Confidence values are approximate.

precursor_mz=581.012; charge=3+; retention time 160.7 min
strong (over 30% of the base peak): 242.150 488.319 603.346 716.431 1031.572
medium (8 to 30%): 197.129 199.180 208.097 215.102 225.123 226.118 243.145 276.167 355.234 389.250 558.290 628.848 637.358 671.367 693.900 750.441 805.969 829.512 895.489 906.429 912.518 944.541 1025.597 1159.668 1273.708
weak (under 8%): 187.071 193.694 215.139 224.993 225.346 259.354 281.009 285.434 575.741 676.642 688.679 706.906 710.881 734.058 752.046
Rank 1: LQLINKSDLIDVLTR
Conf.: 0.99
Calculated mass: 1740.0145 Da | Matched intensity: 76% | Backbone bonds with an ion: 12 of 14 | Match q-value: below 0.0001 | Protein match: Cysteine synthase/cystathionine beta-synthase family protein (CT1921, Q8KB68) | Location: 441-455 | Taxon: Chlorobaculum tepidum
Peak assignments: 276.17: y2, 389.25: y3, 488.32: y4, 603.35: y5, 716.43: y6, 829.51: y7, 944.54: y8, 1031.57: y9, 1159.67: y10, 1273.71: y11, 637.36: y11^2, 693.90: y12^2, 750.44: y13^2, 242.15: b2, 355.23: b3, 912.52: b8, 1025.60: b9, 628.85: y11-NH3^2, 225.12: b2-NH3, 895.49: b8-NH3, 197.13: internal LT-H2O, 215.10: internal DV, 215.14: internal LT, 243.15: internal NK

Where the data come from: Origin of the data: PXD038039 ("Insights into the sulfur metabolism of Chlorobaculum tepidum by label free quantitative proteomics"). The sample is from Chlorobaculum tepidum TLS. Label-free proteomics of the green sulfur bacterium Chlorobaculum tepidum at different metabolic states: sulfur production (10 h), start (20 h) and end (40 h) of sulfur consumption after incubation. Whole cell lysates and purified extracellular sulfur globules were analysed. Recorded for this sample: material: whole cell lysate; time: 40 hours post incubation. Proteins were proteolysed with trypsin. Fragmentation technique: HCD.